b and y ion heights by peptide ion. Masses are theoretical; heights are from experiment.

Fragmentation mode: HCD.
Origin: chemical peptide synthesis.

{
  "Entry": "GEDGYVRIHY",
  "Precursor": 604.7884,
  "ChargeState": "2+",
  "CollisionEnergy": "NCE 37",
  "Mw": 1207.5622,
  "mz_array": [182.08, 187.07, 302.10, 319.14, 344.20, 359.12, 389.18, 425.73, 432.22, 454.24, 511.76, 514.25, 522.18, 576.28, 588.33, 621.25, 687.39, 777.35, 850.46, 890.44, 907.48, 1022.51, 1027.50],
  "intensity_array": [0.18, 1.00, 0.20, 0.84, 0.03, 0.08, 0.02, 0.06, 0.13, 0.16, 0.08, 0.05, 0.04, 0.01, 0.33, 0.02, 0.51, 0.47, 0.27, 0.15, 0.58, 0.50, 0.04],
  "ion": ["y1", "b2", "b3", "y2", "y5++", "b4", "b7++", "y6++", "y3", "y7++", "y8++", "b9++", "b5", "y9++", "y4", "b6", "y5", "b7", "y6", "b8", "y7", "y8", "b9"]
}

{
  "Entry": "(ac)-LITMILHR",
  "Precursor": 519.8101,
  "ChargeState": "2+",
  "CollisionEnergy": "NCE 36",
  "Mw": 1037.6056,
  "mz_array": [175.12, 269.19, 269.68, 312.18, 335.20, 370.23, 385.72, 425.26, 442.26, 501.27, 538.35, 614.36, 669.39, 770.43, 883.52],
  "intensity_array": [0.24, 0.25, 0.02, 0.17, 0.06, 0.15, 0.17, 0.33, 0.09, 0.04, 0.47, 0.02, 0.52, 1.00, 0.14],
  "ion": ["y1", "b2", "y4++", "y2", "y5++", "b3", "y6++", "y3", "y7++", "b4", "y4", "b5", "y5", "y6", "y7"]
}

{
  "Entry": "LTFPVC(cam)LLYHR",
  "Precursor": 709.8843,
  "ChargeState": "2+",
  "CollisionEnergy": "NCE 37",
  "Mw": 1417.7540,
  "mz_array": [175.12, 215.14, 312.18, 431.22, 475.24, 529.28, 588.33, 701.41, 861.44, 960.51, 1057.56, 1204.63],
  "intensity_array": [0.73, 0.26, 0.08, 0.10, 0.21, 0.23, 0.34, 0.29, 0.88, 0.48, 1.00, 0.11],
  "ion": ["y1", "b2", "y2", "y6++", "y3", "y8++", "y4", "y5", "y6", "y7", "y8", "y9"]
}

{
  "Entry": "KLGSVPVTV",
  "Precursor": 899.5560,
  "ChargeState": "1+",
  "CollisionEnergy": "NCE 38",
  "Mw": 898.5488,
  "mz_array": [118.09, 219.13, 242.19, 299.21, 318.20, 386.24, 415.26, 485.31, 514.32, 582.36, 681.43],
  "intensity_array": [0.03, 1.00, 0.25, 0.52, 0.09, 0.29, 0.79, 0.85, 0.06, 0.09, 0.08],
  "ion": ["y1", "y2", "b2", "b3", "y3", "b4", "y4", "b5", "y5", "b6", "b7"]
}

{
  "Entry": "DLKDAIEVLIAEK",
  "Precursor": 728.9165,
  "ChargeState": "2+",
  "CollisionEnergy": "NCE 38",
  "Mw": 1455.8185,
  "mz_array": [147.11, 229.12, 276.16, 347.19, 357.21, 393.21, 442.74, 460.28, 472.24, 499.28, 543.28, 573.36, 614.86, 656.36, 671.40, 672.43, 785.40, 801.47, 884.47, 914.56, 985.59, 997.56, 1100.62, 1228.71],
  "intensity_array": [0.62, 0.18, 0.42, 1.00, 0.16, 0.03, 0.03, 0.43, 0.39, 0.02, 0.32, 0.30, 0.14, 0.36, 0.06, 0.17, 0.25, 0.25, 0.37, 0.18, 0.13, 0.23, 0.32, 0.03],
  "ion": ["y1", "b2", "y2", "y3", "b3", "b7++", "b8++", "y4", "b4", "b9++", "b5", "y5", "y11++", "b6", "y12++", "y6", "b7", "y7", "b8", "y8", "y9", "b9", "y10", "y11"]
}

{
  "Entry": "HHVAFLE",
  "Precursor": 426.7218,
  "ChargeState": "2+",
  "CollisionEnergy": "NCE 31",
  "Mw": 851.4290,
  "mz_array": [148.06, 223.12, 261.14, 275.13, 374.19, 445.23, 592.30, 705.38],
  "intensity_array": [0.95, 0.11, 0.29, 0.74, 0.37, 0.74, 1.00, 0.12],
  "ion": ["y1", "b4++", "y2", "b2", "b3", "b4", "b5", "b6"]
}

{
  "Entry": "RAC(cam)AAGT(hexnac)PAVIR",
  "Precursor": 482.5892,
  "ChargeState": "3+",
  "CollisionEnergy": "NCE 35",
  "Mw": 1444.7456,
  "mz_array": [175.12, 288.20, 555.36, 587.27],
  "intensity_array": [1.00, 0.09, 0.24, 0.09],
  "ion": ["y1", "y2", "y5", "b6"]
}

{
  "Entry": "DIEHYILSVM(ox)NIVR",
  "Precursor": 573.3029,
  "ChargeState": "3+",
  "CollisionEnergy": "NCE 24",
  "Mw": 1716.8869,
  "mz_array": [175.12, 229.12, 274.19, 324.68, 374.21, 386.19, 387.27, 417.73, 442.73, 474.27, 486.25, 495.22, 501.31, 535.78, 609.30, 648.35, 658.28, 666.32, 722.86, 745.40, 747.42, 771.37, 834.45, 884.45, 947.53, 971.48, 1070.55],
  "intensity_array": [0.14, 0.03, 0.19, 0.25, 0.28, 0.05, 0.11, 0.18, 0.07, 0.07, 0.10, 0.05, 0.58, 0.03, 0.09, 1.00, 0.16, 0.02, 0.07, 0.08, 0.18, 0.54, 0.41, 0.37, 0.07, 0.28, 0.02],
  "ion": ["y1", "b2", "y2", "y5++", "y6++", "b6++", "y3", "y7++", "b7++", "y8++", "b8++", "b4", "y4", "b9++", "b10++", "y5", "b5", "b11++", "b12++", "y12++", "y6", "b6", "y7", "b7", "y8", "b8", "b9"]
}

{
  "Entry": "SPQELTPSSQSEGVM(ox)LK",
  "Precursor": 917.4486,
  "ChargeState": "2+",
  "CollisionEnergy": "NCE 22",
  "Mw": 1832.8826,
  "mz_array": [407.23, 442.19, 555.28, 656.33, 825.41, 1178.57, 1279.62, 1392.70],
  "intensity_array": [0.07, 0.20, 0.40, 0.73, 0.13, 1.00, 0.40, 0.13],
  "ion": ["y3", "b4", "b5", "b6", "y15++", "y11", "y12", "y13"]
}

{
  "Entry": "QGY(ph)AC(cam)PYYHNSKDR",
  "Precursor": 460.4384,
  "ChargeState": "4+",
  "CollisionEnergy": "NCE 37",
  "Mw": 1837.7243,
  "mz_array": [169.10, 175.12, 186.09, 207.11, 290.15, 378.69, 393.86, 418.24, 429.12, 460.22, 500.15, 505.27, 541.75, 590.28, 619.32, 660.18, 756.37, 919.44, 1082.50],
  "intensity_array": [0.04, 0.59, 0.07, 0.04, 0.10, 0.68, 0.03, 0.07, 0.25, 0.53, 0.28, 0.29, 0.29, 0.16, 1.00, 0.06, 0.49, 0.34, 0.11],
  "ion": ["y4+++", "y1", "b2", "y5+++", "y2", "y6++", "y9+++", "y3", "b3", "y7++", "b4", "y4", "y8++", "y9++", "y5", "b5", "y6", "y7", "y8"]
}

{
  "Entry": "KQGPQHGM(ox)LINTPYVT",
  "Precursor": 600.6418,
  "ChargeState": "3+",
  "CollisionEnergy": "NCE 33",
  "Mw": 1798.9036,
  "mz_array": [110.07, 120.07, 219.13, 257.16, 314.18, 440.71, 479.25, 497.25, 539.29, 553.79, 580.30, 610.81, 631.32, 661.34, 676.35, 709.86, 733.37, 791.40, 993.49, 1106.58, 1220.62, 1321.67],
  "intensity_array": [0.04, 0.42, 0.25, 0.03, 0.01, 0.07, 0.03, 0.17, 0.03, 0.28, 0.01, 0.47, 0.04, 1.00, 0.05, 0.13, 0.02, 0.16, 0.03, 0.06, 0.02, 0.01],
  "ion": ["Imm-H", "y1", "y2", "b2", "b3", "b8++", "y4", "b9++", "b5", "b10++", "y5", "b11++", "y11++", "b12++", "b6", "b13++", "b7", "b14++", "b9", "b10", "b11", "b12"]
}

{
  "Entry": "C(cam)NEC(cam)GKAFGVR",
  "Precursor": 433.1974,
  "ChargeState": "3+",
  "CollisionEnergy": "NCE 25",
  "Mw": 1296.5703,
  "mz_array": [175.12, 239.64, 274.19, 275.08, 275.16, 331.21, 339.21, 367.72, 375.14, 404.12, 410.66, 447.73, 478.28, 512.26, 549.31, 564.15, 569.28, 621.18, 677.41, 734.43, 749.27, 820.31, 894.46],
  "intensity_array": [0.17, 0.08, 0.05, 0.20, 0.06, 0.78, 0.08, 0.35, 0.04, 0.17, 0.07, 0.73, 0.75, 0.82, 0.88, 0.05, 1.00, 0.06, 0.05, 0.10, 0.02, 0.03, 0.05],
  "ion": ["y1", "y4++", "y2", "b2", "y5++", "y3", "y6++", "y7++", "b6++", "b3", "b7++", "y8++", "y4", "y9++", "y5", "b4", "y10++", "b5", "y6", "y7", "b6", "b7", "y8"]
}

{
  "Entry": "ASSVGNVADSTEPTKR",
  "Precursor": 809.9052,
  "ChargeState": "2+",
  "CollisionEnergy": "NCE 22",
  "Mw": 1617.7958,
  "mz_array": [175.12, 501.31, 516.24, 615.31, 630.36, 637.82, 687.35, 730.87, 801.37, 818.44, 933.46, 1004.50, 1103.57, 1118.50, 1217.61, 1274.63, 1444.69],
  "intensity_array": [0.08, 0.24, 0.05, 0.15, 0.05, 0.23, 0.16, 0.18, 1.00, 0.39, 0.16, 0.47, 0.10, 0.11, 0.09, 0.13, 0.05],
  "ion": ["y1", "y4", "b6", "b7", "y5", "y12++", "y13++", "y14++", "b9", "y7", "y8", "y9", "y10", "b12", "y11", "y12", "b15"]
}

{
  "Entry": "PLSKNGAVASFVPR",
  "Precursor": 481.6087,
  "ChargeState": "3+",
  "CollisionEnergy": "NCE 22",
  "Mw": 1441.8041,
  "mz_array": [175.12, 211.14, 259.66, 272.17, 298.18, 299.17, 303.17, 334.69, 338.69, 371.24, 384.22, 388.23, 419.74, 426.27, 463.26, 518.31, 536.79, 540.31, 573.32, 597.34, 605.34, 616.84, 668.37, 673.38, 676.38, 767.44, 775.45, 838.48, 903.50, 925.51, 1017.55],
  "intensity_array": [0.03, 0.17, 0.06, 0.20, 0.02, 0.01, 0.15, 0.12, 0.12, 0.34, 0.48, 0.07, 0.40, 0.04, 0.22, 0.56, 0.06, 0.01, 0.02, 0.01, 1.00, 0.74, 0.20, 0.29, 0.85, 0.20, 0.13, 0.09, 0.02, 0.03, 0.02],
  "ion": ["y1", "b2", "y4++", "y2", "b3", "b6++", "y5++", "b7++", "y6++", "y3", "b8++", "y7++", "b9++", "b4", "b10++", "y4", "b11++", "b5", "y11++", "b6", "y5", "y12++", "b7", "y13++", "y6", "b8", "y7", "b9", "y9", "b10", "y10"]
}